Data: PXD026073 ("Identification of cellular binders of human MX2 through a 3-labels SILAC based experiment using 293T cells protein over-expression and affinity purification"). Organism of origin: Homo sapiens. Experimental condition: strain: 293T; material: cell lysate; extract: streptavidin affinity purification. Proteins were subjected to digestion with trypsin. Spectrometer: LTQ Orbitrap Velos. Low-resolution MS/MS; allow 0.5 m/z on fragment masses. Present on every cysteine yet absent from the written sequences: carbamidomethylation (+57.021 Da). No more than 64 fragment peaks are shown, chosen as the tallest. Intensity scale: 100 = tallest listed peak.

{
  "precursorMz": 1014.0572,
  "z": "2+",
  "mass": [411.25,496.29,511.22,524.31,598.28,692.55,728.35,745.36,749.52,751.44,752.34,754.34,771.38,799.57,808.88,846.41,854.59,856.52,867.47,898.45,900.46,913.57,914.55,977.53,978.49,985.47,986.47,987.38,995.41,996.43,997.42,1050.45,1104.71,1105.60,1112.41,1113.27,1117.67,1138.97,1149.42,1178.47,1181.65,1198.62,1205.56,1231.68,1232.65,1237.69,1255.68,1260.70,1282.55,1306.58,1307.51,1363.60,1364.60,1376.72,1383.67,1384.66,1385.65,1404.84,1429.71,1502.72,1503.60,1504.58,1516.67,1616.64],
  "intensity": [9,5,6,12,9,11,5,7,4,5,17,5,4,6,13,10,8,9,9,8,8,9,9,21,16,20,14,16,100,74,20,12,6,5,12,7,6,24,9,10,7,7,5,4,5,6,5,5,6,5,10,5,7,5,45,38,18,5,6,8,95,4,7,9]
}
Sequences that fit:
1. ALLLLPVEQGFTFSGICR[Label:13C(6)], probability 99%
Mods: a heavy SILAC label on R18; Formula: C87[13C]6H149N23O25S; Monoisotopic mass: 2026.1017 Da; Mass error: -0.9 ppm; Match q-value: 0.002; From protein: Polynucleotide 5'-hydroxyl-kinase NOL9 (NOL9, Q5SY16); Species: Homo sapiens; Measured neutral mass: 2026.100 Da
Peak assignments:
| m/z | ion |
|---|---|
| 411.25 | b4 |
| 496.29 | a5 |
| 511.22 | y4 |
| 524.31 | b5 |
| 598.28 | y5 |
| 728.35 | y6-NH3 |
| 745.36 | y6 |
| 752.34 | y13++ |
| 808.88 | y14++ |
| 846.41 | y7 |
| 856.52 | y15-H2O++ |
| 977.53 | b9 |
| 1050.45 | y9 |
| 1178.47 | y10 |
| 1181.65 | b11 |
| 1282.55 | b12 |
| 1307.51 | y11 |
| 1429.71 | b13 |
| 1503.60 | y13 |
| 1504.58 | y13 13C |
| 1516.67 | b14 |
| 1616.64 | y14 |